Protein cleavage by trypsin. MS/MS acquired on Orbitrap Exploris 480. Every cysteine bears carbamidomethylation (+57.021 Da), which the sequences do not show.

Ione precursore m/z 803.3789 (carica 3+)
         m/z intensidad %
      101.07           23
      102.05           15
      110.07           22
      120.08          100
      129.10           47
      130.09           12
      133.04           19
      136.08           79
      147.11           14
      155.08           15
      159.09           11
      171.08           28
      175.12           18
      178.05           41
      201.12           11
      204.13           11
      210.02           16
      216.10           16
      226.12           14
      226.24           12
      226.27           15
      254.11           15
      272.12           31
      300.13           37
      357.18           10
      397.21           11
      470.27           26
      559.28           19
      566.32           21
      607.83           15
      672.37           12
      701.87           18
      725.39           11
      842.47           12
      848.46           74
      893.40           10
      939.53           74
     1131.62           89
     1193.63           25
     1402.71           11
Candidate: QDICLGSTESCAFPGLISTHSK 90%
Modifications: only the fixed ones
Elemental formula: C101H162N28O36S2
Theoretical neutral mass: 2407.1148 Da
Error: +0.0 ppm
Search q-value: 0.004
Peak assignments: a(1) (101.07); imm E (102.05); imm H (110.07); imm F (120.08); y(1)-H2O (129.10); y(1)-NH3 (130.09); imm C(cam) (133.04); y(1) (147.11); a(2) (216.10); b(3) (357.18); y(9)++ (470.27); y(5) (559.28); y(6) (672.37); y(8) (842.47); y(9) (939.53)